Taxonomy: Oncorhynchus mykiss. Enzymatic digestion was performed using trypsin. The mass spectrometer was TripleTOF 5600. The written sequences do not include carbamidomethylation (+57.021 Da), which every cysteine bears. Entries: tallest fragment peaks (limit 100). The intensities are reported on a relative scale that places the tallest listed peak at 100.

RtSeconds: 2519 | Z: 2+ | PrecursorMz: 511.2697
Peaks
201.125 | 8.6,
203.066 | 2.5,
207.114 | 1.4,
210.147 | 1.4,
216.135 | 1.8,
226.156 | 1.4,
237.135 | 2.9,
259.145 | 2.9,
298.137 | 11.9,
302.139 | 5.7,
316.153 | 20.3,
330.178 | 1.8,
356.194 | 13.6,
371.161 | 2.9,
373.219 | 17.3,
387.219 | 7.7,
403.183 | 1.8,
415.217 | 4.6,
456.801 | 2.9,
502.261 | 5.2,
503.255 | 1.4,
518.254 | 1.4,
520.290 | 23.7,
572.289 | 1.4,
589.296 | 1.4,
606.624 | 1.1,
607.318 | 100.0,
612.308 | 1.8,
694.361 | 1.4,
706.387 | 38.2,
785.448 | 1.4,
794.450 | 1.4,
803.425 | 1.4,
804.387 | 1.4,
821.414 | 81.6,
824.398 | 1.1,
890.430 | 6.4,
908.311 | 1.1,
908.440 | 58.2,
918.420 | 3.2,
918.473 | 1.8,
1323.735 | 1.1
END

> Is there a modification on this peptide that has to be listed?
No, none.

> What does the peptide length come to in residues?
A total of 9 residues.

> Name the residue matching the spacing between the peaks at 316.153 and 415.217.
The separation is 99.064, consistent with valine (V) at residue mass 99.068.

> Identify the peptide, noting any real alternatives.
{"LSDVSFPTR": "confident, 99%"}

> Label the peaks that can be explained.
* 201.125 = b2
* 203.066 = internal-SD
* 259.145 = y2-NH3
* 298.137 = b3-H2O
* 316.153 = b3
* 356.194 = y3-NH3
* 373.219 = y3
* 415.217 = b4
* 502.261 = b5
* 503.255 = y4-NH3
* 520.290 = y4
* 607.318 = y5
* 706.387 = y6
* 804.387 = y7-NH3
* 821.414 = y7
* 890.430 = y8-H2O
* 908.440 = y8

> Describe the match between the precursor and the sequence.
The error is +0.8 ppm relative to the theoretical m/z of 511.2693.

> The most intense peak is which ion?
For m/z 607.318, the assignment is y5: the last 5 residues (SFPTR), charge 1+.

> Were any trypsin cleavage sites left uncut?
The peptide contains none.

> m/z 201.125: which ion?
The peak at m/z 201.125 is b2: the first 2 residues (LS), charge 1+.